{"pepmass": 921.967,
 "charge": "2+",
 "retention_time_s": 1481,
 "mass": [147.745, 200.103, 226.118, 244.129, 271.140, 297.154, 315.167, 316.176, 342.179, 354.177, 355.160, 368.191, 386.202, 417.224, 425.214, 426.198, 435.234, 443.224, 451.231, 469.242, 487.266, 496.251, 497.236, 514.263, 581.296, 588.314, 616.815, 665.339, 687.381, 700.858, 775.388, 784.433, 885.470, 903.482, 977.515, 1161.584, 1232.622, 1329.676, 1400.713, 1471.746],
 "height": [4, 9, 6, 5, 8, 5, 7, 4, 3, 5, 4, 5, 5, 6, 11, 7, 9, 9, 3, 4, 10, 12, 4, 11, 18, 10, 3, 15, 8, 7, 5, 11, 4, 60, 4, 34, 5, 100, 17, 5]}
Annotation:
ion	m/z
y15	1329.676
y13	1161.584
y13^2+	581.296
y16	1400.713
y15^2+	665.339
b6-H2O	496.251
b5-H2O	425.214
b6	514.263
y5-H2O	487.266
b2	200.103
b5	443.224
b3	271.140
internal ATAA	315.167
y16^2+	700.858
b5-NH3	426.198
internal ATA-H2O	226.118
y14	1232.622
b4-H2O	354.177
y17	1471.746
internal ATA	244.129
b6-NH3	497.236
b4-NH3	355.160
y14^2+	616.815
Ranked matches: {"AQATAAPAPSGGGSTLTASAR": 0.90}
Modifications: none
Elemental formula: C75H127N25O29
Calculated monoisotopic mass: 1841.9232 Da
Bonds covered: 7 of 20
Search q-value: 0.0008
Protein's organism: Paracoccus denitrificans
Observed mass: 1841.919 Da
Residues whose order the peaks leave open: A1-Q2, P9-R21

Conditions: Sample from Paracoccus denitrificans SD1. The sample: material: cells. For digestion, trypsin was used. Instrument used: Orbitrap Exploris 480. Fragmentation used: HCD.